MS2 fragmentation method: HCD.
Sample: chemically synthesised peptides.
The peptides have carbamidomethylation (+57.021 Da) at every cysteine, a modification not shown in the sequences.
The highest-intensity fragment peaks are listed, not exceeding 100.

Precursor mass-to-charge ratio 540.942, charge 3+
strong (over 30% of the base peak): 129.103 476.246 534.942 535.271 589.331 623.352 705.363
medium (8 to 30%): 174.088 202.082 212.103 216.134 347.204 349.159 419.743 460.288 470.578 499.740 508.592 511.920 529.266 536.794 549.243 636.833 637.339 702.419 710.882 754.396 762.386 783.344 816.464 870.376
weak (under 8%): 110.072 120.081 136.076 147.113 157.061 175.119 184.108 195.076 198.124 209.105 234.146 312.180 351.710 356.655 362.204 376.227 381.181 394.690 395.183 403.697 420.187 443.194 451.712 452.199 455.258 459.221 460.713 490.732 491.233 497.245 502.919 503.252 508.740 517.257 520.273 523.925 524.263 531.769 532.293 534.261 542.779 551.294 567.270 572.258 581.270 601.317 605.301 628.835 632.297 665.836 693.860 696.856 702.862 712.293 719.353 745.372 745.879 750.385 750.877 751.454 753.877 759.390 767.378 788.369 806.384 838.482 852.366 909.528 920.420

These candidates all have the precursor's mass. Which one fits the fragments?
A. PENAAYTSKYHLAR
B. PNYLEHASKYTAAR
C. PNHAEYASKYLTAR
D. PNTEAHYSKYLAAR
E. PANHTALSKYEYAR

The answer is C.

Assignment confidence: 0.99
Interpreted peaks:
535.271	parent-NH3+++
705.363	y12++
623.352	y5+
534.942	parent-H2O+++
460.288	y4+
637.339	y11++ M+1
636.833	y11++
508.592	y13+++
762.386	y13++
470.578	y12+++
212.103	b2+
347.204	y3+
536.794	y9++
499.740	b9++
783.344	b7+
870.376	b8+
216.134	int SK
349.159	b3+
419.743	y7++
549.243	b5+
838.482	y7+
581.270	b10++
136.076	immonium Y
376.227	y6++
601.317	y10++
110.072	immonium H
751.454	y6+
195.076	b2-NH3+
175.119	y1+
209.105	int HA
753.877	y13-NH3++
490.732	b9-H2O++
312.180	y5++
455.258	y8++
184.108	a2+
852.366	b8-H2O+
356.655	b6++
696.856	y12-NH3++
198.124	int SK-H2O
Further peaks fit a co-eluting peptide: NSFKQNSNLLNQSK (3+), giving y1+ 147.113, b2+ 202.082, y2+ 234.146, y3+ 362.204, y4+ 476.246, y5+ 589.331, b5+ 605.301, y6+ 702.419, b6+ 719.353, b7+ 806.384, y7+ 816.464, b8+ 920.420